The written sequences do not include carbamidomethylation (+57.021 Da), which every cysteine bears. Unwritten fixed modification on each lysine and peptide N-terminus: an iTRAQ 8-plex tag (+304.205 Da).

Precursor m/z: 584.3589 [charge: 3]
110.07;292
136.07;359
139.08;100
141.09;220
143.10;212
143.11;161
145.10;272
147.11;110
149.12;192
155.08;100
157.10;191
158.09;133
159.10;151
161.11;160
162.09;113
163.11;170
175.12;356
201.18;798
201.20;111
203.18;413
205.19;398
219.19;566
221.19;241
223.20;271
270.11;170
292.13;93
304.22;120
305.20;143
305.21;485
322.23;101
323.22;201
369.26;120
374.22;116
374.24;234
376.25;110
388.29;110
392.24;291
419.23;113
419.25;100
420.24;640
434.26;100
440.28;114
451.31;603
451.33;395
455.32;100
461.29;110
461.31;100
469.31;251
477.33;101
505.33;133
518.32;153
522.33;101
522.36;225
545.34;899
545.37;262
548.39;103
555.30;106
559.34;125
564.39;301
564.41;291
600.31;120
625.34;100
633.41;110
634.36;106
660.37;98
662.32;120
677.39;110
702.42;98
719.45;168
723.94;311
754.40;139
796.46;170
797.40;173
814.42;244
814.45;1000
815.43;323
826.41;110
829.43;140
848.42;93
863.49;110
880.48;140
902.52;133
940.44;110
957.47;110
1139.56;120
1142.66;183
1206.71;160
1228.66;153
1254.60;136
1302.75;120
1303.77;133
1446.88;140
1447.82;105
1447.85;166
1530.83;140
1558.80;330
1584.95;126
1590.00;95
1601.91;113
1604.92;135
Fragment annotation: 175.12 y1 +R, 545.34 y5, 660.37 y6 +D, 814.45 y8 +PG, 392.24 b1 +S, 505.33 b2 +L, 469.31 b3(2+) +K, 1206.71 b6 +PGD, 158.09 y1-NH3, 797.40 y8-NH3, 477.33 a2
Likeliest peptide: SLKPGDLGSLR
Confidence: high, 99%
Modified residues: only the fixed ones; Chemical formula: C63[13C]14H135N21[15N]2O22; Theoretical neutral mass: 1750.0562 Da; Precursor mass error: -0.8 ppm; Intensity explained: 18%; Bonds covered: 6 of 10; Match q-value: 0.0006; Protein: RAS p21 protein activator 3 (RASA3, A0ABI7YIZ0); Protein positions: 516-526; Order not shown by the fragments: P4-G5, L7-L10

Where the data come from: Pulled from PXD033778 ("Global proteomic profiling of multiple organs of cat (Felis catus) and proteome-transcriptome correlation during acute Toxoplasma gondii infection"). The biological source of the sample is Felis catus. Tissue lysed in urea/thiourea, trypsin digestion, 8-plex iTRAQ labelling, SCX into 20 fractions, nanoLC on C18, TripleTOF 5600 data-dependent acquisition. Proteolysis was carried out with trypsin. MS instrument: TripleTOF 5600.